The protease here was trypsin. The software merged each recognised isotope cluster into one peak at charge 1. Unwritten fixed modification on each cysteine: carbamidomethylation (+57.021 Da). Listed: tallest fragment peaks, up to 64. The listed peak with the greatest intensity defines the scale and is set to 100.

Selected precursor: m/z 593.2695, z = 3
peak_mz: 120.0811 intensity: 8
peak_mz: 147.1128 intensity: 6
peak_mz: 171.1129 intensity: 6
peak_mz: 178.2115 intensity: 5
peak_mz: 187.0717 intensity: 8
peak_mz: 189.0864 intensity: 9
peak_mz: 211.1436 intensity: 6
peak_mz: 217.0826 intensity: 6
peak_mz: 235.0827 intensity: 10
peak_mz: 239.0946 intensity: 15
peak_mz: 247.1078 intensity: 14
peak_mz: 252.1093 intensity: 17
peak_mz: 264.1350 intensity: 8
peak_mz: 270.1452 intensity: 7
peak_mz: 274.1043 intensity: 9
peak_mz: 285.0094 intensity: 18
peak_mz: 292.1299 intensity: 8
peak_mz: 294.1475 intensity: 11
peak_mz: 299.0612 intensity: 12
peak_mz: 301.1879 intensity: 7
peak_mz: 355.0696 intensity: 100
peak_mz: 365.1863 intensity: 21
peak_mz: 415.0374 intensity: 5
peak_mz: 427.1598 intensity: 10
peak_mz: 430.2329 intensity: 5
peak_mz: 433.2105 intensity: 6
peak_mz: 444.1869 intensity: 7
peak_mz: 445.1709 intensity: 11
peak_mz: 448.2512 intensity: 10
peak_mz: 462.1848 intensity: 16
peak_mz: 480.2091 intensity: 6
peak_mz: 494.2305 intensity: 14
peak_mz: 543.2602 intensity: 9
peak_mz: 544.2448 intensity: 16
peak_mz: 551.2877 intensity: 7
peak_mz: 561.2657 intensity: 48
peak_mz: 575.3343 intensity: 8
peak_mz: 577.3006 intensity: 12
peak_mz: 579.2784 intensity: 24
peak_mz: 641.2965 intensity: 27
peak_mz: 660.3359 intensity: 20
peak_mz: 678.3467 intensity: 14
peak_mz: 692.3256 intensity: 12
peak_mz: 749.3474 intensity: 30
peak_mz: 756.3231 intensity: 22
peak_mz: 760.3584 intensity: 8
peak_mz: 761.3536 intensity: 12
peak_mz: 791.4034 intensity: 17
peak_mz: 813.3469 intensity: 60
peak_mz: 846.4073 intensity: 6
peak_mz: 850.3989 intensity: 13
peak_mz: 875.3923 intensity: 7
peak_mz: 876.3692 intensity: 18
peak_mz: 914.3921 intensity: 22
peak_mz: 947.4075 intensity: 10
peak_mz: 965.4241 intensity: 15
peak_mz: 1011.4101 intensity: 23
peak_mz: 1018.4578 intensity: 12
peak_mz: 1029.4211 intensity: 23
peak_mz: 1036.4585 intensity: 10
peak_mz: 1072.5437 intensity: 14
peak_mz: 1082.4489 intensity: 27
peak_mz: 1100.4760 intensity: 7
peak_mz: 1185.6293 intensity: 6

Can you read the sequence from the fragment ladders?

Precursor m/z = 593.2695, charge = 3+, neutral mass = 1776.787 Da.

y series, reading in from the C-terminus, initial value water plus a proton (19.018):
y1 147.1128: +128.0950 = K
y2 294.1475: +147.0347 = M(+15.99)
y3 365.1863: +71.0388 = A
y4 494.2305: +129.0442 = E
y5 641.2965: +147.0660 = F
y6 756.3231: +115.0266 = D
y7 813.3469: +57.0238 = G
y8 914.3921: +101.0452 = T
y9 1029.4211: +115.0290 = D
Gap from the last y ion to MH+: 748.37 = an unassigned stretch

Stepping through the b ions from the N-terminus, beginning from a proton (1.007):
b2 292.1299: +291.1226 = possibly Q + Y
b4 480.2091: +188.0792 = possibly G + M, or S + T
b5 579.2784: +99.0693 = V
b6 678.3467: +99.0683 = V

Given the precursor mass, the b ion at 678.3467 and the y ion at 1029.4211 break bonds that are 71.03 apart: A

Reading, N- to C-terminus: <291.1226><188.0792>VVADTGDFEAM[Oxidation]K (unresolved stretches are given as masses).

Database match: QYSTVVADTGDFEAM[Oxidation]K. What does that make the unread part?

QY weighs 291.122, for the gap of 291.1226.
ST weighs 188.080, for the gap of 188.0792.
The peptide's calculated mass is 1776.788 Da.

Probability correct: 99%
Labelled peaks: {"imm(F)": 120.0811, "y1": 147.1128, "internal-VA": 171.1129, "internal-AD": 187.0717, "internal-ST": 189.0864, "internal-DT": 217.0826, "a2": 264.1350, "internal-DTG": 274.1043, "b2": 292.1299, "y2": 294.1475, "y3-CH4SO": 301.1879, "y3": 365.1863, "y4-CH4SO": 430.2329, "b4": 480.2091, "y4": 494.2305, "b5-H2O": 561.2657, "y5-CH4SO": 577.3006, "b5": 579.2784, "y5": 641.2965, "b6-H2O": 660.3359, "b6": 678.3467, "y6-CH4SO": 692.3256, "y7-CH4SO": 749.3474, "y6": 756.3231, "y7": 813.3469, "b8-H2O": 846.4073, "y8-CH4SO": 850.3989, "y8": 914.3921, "y9-CH4SO": 965.4241, "y9-H2O": 1011.4101, "y9": 1029.4211, "y10-CH4SO": 1036.4585, "y10-H2O": 1082.4489}